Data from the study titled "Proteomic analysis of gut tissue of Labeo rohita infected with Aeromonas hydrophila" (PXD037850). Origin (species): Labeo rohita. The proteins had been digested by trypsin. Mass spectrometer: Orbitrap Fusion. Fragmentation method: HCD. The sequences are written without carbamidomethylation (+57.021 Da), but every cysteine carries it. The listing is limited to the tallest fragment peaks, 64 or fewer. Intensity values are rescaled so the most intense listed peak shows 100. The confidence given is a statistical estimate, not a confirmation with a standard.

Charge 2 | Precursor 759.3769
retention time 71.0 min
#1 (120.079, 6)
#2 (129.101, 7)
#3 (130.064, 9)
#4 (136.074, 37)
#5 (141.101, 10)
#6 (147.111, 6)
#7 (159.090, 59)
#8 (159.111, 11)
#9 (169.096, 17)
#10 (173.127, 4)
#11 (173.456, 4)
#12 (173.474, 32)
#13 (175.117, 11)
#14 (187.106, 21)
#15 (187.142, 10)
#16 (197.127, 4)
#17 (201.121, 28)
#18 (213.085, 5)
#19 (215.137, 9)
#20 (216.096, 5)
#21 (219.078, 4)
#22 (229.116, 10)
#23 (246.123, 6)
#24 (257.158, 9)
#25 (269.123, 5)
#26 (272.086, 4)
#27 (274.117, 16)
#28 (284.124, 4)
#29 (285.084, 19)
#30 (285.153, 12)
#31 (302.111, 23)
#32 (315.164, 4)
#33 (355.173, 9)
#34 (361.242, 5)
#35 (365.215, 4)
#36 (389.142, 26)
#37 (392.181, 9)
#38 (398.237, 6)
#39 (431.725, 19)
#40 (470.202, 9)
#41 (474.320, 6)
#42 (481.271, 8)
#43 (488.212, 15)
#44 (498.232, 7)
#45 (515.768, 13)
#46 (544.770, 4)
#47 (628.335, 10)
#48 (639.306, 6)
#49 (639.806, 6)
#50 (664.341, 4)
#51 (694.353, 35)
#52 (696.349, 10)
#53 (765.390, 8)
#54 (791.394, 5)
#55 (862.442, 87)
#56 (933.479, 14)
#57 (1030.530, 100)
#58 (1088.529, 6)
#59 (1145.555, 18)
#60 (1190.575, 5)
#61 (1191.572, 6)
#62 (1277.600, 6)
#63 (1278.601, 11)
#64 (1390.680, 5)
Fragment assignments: 129.101 -> y1-H2O, 136.074 -> imm(Y), 147.111 -> y1, 159.090 -> imm(W), 159.111 -> a2, 169.096 -> b2-H2O, 187.106 -> b2, 197.127 -> internal PV, 213.085 -> internal DP, 246.123 -> internal SW-CO, 274.117 -> internal SW, 284.124 -> internal DPA, 302.111 -> internal WD, 355.173 -> b3-H2O, 365.215 -> internal PAPV, 389.142 -> internal SWD, 431.725 -> y8++, 470.202 -> b4-H2O, 488.212 -> b4, 498.232 -> y4, 515.768 -> y10++, 694.353 -> y6, 765.390 -> y7, 862.442 -> y8, 933.479 -> y9, 1030.530 -> y10, 1145.555 -> y11
Suggested sequence: VSWDPAPAPVMGYK (0.99)
Modified residues: none; Chemical formula: C71H104N16O19S; Error: +0.5 ppm; Bonds covered: 9 of 13; Measured neutral mass: 1516.739 Da; Order taken from the database: V1-S2, P9-V10, M11-Y13